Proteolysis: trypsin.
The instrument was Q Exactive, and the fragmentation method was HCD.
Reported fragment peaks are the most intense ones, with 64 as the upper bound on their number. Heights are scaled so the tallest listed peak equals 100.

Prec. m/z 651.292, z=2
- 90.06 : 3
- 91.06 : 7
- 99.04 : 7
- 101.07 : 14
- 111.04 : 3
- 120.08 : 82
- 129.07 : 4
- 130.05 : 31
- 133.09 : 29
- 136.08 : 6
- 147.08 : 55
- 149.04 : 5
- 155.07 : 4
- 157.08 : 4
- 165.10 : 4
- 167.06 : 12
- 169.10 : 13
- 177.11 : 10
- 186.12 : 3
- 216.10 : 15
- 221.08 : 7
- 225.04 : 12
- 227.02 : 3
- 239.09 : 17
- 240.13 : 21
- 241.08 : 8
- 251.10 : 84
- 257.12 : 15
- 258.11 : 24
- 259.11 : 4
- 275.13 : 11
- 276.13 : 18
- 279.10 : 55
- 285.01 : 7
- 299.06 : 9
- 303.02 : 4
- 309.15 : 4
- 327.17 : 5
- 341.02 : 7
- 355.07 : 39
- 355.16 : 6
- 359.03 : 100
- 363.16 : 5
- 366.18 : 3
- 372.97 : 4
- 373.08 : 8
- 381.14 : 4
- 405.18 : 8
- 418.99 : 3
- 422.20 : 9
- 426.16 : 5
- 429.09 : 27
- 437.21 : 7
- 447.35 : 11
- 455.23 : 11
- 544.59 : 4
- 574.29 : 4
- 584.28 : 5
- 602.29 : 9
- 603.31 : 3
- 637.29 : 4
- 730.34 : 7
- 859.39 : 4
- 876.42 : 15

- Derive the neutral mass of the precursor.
  Evaluating 2 × (m/z − 1.00728) gives 1300.569 Da.

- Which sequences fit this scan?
  DYFPAASQFQQ
Reliability: secure, 99%

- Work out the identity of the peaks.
  101.07 = Imm-Q; 120.08 = Imm-F; 129.07 = y1-H2O; 130.05 = y1-NH3; 136.08 = Imm-Y; 147.08 = y1; 169.10 = int. PA; 216.10 = int. SQ; 240.13 = int. PAA; 251.10 = a2; 257.12 = y2-H2O; 258.11 = y2-NH3; 275.13 = y2; 276.13 = int. QF; 279.10 = b2; 327.17 = int. PAAS; 363.16 = int. SQF; 405.18 = y3-NH3; 422.20 = y3; 426.16 = b3; 455.23 = int. PAASQ; 602.29 = int. PAASQF; 637.29 = y5; 859.39 = y8-NH3; 876.42 = y8

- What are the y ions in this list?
  y1, y2, y3, y5 and y8.

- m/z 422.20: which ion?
  Ion y3 is the peak at m/z 422.20: the last 3 residues (FQQ), charge 1+.

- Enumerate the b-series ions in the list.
  b2 and b3.